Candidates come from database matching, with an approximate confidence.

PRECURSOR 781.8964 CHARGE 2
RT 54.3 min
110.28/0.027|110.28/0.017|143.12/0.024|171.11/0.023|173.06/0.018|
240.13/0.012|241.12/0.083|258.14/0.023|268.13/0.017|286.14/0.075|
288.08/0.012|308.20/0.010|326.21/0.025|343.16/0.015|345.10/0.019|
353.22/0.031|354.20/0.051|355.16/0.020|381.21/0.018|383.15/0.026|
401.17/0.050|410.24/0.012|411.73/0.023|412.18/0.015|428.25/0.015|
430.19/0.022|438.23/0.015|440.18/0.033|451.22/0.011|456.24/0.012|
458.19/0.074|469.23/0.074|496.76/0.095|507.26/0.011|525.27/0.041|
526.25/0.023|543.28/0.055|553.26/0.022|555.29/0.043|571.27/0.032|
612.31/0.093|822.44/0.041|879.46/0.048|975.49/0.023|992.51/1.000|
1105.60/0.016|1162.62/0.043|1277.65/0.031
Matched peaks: 571.27 = y4; 456.24 = y7++; 543.28 = y9++; 992.51 = b9; 496.76 = b9++; 553.26 = y4-H2O; 975.49 = b9-NH3; 428.25 = int(SNLI)
Best match: SYARSSNLIMHQR [possible, 40%]

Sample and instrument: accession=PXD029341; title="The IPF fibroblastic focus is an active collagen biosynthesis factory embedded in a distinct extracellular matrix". Sample organism: Homo sapiens. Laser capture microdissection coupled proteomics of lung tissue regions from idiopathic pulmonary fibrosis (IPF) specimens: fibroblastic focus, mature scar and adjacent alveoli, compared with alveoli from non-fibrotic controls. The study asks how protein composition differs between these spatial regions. Conditions of this sample: material: lung tissue, laser capture microdissected; clinical group: idiopathic pulmonary fibrosis. Proteins were digested with trypsin. Recorded with HCD fragmentation (instrument: Q Exactive HF).